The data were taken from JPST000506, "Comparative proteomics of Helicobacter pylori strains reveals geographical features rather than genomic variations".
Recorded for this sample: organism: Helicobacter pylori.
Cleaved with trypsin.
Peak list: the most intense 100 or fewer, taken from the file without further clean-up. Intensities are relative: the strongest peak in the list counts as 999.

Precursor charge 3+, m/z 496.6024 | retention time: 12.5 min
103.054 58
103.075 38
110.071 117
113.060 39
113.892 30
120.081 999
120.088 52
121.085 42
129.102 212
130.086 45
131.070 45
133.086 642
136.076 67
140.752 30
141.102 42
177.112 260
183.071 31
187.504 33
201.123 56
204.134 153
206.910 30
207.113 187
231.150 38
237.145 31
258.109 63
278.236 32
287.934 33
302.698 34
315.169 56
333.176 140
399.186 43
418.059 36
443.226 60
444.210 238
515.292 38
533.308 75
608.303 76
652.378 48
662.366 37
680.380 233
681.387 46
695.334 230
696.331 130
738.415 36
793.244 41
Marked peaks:
- 333.176: y2
- 608.303: y4
- 695.334: y5
- 533.308: b5
- 680.380: b6
- 129.102: y1-H2O
- 130.086: y1-NH3
- 315.169: y2-H2O
- 443.226: y3-H2O
- 444.210: y3-NH3
- 515.292: b5-H2O
- 662.366: b6-H2O
- 652.378: a6
- 201.123: int. IS
- 120.081: imm(F)
- 121.085: imm(F) 13C
- 681.387: b6 13C
Rank 1: KFGISFLSFQE[Carbamidomethyl]K, probability 25% / KFGISFLSFQEK[Carbamidomethyl], probability 15%
The site of the modification is ambiguous.